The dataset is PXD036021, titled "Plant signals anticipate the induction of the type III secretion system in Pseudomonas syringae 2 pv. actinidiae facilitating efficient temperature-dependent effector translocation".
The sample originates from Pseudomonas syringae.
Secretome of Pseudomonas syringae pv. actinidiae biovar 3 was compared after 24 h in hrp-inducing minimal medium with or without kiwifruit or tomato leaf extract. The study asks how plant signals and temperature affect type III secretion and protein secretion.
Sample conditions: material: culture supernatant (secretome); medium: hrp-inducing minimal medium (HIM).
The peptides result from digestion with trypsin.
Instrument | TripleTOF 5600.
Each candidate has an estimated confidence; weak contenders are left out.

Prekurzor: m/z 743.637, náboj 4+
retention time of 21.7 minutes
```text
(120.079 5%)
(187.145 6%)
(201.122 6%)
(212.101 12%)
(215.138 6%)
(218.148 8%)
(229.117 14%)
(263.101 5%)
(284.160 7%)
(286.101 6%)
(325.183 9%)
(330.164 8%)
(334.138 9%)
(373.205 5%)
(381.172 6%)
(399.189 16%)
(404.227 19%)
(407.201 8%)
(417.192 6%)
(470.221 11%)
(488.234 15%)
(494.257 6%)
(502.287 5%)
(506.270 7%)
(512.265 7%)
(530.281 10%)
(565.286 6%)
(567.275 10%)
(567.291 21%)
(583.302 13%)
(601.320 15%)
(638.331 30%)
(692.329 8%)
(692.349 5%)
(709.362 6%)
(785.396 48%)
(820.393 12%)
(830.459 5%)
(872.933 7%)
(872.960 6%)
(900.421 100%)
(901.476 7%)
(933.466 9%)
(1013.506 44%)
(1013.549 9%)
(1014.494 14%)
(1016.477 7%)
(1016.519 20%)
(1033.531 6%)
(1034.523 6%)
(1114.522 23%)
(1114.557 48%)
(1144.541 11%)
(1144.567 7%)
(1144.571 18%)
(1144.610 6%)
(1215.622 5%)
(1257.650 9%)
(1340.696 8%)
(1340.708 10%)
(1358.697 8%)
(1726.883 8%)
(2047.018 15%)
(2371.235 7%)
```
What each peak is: 218.148 y2 +AK, 404.227 y3 +W, 567.291 y4 +Y, 638.331 y5 +A, 785.396 y6 +F, 900.421 y7 +D, 1013.506 y8 +L, 1114.557 y9 +T, 2047.018 y18, 2371.235 y21 +PNL, 229.117 b2 +LD, 417.192 b4 +ST, 530.281 b5 +L, 601.320 b6 +A, 399.189 b4-18, 512.265 b5-18, 583.302 b6-18, 1726.883 b17-18, 201.122 a2, 502.287 a5, 187.145 TL-28 internal, 212.101 PN internal, 215.138 TL internal, 263.101 DF internal, 325.183 PNL internal, 330.164 TLD internal, 334.138 DFA internal, 373.205 STLA internal, 407.201 PTAH internal, 506.270 PTAHV internal, 120.079 immonium F
Assignment: LDSTLAPNLPTAHVADQITLDFAYWAK
Estimated probability: 0.99
Modifications: none | Elemental formula: C137H207N33O41 | Calculated monoisotopic mass: 2970.5127 Da | Explained intensity: 63% | Measured neutral mass: 2970.519 Da | Order not shown by the fragments: L1-D2, S3-T4, P7-L9, P10-I18, A26-K27